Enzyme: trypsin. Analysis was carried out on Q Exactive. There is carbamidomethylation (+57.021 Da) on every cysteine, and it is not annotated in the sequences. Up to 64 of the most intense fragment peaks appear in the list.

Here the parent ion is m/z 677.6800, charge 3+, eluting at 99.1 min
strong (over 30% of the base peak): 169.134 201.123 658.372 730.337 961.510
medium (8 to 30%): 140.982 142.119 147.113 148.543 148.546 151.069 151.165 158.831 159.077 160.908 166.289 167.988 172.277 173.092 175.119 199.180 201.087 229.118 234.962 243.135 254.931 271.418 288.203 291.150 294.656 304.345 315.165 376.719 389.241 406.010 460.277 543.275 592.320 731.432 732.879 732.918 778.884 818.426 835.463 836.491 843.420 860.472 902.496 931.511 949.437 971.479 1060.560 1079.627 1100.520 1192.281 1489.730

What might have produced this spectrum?
1) DRLSEELQEAEASLAELK	99%

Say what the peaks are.
147.113 -> y_1; 389.241 -> y_3; 460.277 -> y_4; 730.337 -> b_6; 731.432 -> y_7; 843.420 -> b_7; 860.472 -> y_8; 931.511 -> y_9; 971.479 -> b_8; 1060.560 -> y_10; 1100.520 -> b_9

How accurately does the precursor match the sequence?
Computed m/z 677.6795, giving +0.7 ppm error.

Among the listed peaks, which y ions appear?
y1, y3, y4, y7, y8, y9 and y10.

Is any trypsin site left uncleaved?
Missed cleavage count: 1; located after R2.